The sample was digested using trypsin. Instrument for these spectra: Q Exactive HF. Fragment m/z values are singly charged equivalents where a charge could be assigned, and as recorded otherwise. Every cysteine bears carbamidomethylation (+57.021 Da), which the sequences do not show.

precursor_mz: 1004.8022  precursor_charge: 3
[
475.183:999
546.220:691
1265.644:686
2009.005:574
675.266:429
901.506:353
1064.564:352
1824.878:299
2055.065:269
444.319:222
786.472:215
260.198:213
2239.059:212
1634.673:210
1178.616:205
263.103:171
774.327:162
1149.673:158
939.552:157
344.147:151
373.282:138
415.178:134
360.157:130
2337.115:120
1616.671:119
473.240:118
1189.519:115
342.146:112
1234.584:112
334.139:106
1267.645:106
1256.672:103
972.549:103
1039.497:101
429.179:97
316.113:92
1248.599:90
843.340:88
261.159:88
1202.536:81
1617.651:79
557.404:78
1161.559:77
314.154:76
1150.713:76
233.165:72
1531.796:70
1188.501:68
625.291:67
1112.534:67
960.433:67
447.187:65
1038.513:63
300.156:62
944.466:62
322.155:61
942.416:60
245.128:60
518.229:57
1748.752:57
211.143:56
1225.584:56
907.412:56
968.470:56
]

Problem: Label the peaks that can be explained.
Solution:
y2 +IK 260.198
y3 +L 373.282
y4 +A 444.319
y5 +I 557.404
y7 +ND 786.472
y8 +D 901.506
y9 +Y 1064.564
y10 +N 1178.616
y11 +S 1265.644
y16 1824.878
y18^2+ +NH 1038.513
y19 +Y 2239.059
b3 +(-17.03)-QTF 360.157
b4 +D 475.183
b5 +A 546.220
b6 +E 675.266
b7 +V 774.327
b10 +YNH 1188.501
b14 1634.673
y10-NH3 1161.559
y11-NH3 1248.599
y21-NH3^2+ 1225.584
b3-H2O 342.146
b14-H2O 1616.671
b14-NH3 1617.651
a4 447.187
a5 518.229
internal FD 263.103
internal AEV 300.156
internal DAE 316.113
internal FDA 334.139

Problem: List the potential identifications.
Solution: {"(-17.03)-QTFDAEVYNHPDFSISNYDNDIALIK": "99%"}

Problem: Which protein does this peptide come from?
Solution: Complement factor D (adipsin) (cfd, Q6DBS8), residues 88 to 113.

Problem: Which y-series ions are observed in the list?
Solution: y2, y3, y4, y5, y7, y8, y9, y10, y11, y16, y18 and y19.

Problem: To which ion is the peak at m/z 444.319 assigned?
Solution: What appears at m/z 444.319 is y4, namely the last 4 residues (ALIK), charge 1+.